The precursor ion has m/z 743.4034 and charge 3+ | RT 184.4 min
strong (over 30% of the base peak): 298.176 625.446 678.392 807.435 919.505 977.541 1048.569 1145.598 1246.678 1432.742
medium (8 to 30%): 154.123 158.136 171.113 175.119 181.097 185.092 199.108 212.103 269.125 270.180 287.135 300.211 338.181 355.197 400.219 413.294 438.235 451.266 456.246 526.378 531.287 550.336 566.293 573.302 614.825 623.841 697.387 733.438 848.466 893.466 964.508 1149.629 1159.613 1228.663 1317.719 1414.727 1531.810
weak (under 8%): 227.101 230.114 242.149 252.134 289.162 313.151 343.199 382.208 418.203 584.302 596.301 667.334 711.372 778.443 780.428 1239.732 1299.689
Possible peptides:
- (ac)-AALGTQLVDAPTAGLEQVLYR (0.99)
Mods: acetylation on the N-terminus; Formula: C99H162N26O32; Theoretical neutral mass: 2227.1848 Da; Backbone bonds with an ion: 18 of 20; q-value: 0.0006; Source protein: Dynamin-related GTPase (CHLRE_02g079550v5, A0A2K3E0G2); Residues: 2-22; Taxon: Chlamydomonas reinhardtii; Neutral mass: 2227.188 Da; Order taken from the database: A1-A2, G14-L15
Matched peaks:
y11 1246.678
y8 977.541
y6 807.435
y9 1048.569
y13 1432.742
y5 678.392
b3 298.176
b2 185.092
y12 1317.719
y10 1149.629
y2 338.181
y11-H2O 1228.663
y3 451.266
a3 270.180
y11++ 623.841
b4 355.197
b7 697.387
y1 175.119
b6-H2O 566.293
y4 550.336
b5 456.246
b10-H2O 964.508
y14 1531.810
b5-H2O 438.235
internal GTQ 287.135
b9-H2O 893.466
internal TQ-H2O 212.103
internal LGTQ 400.219
internal PT-H2O 181.097
internal GTQ-H2O 269.125
internal PT 199.108
internal LG 171.113
y13-H2O 1414.727
internal TQ 230.114
b6 584.302
internal TQL 343.199
internal QL 242.149
b8-H2O 778.443

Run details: Species: Chlamydomonas reinhardtii. Digest: trypsin. MS/MS acquired on Q Exactive HF.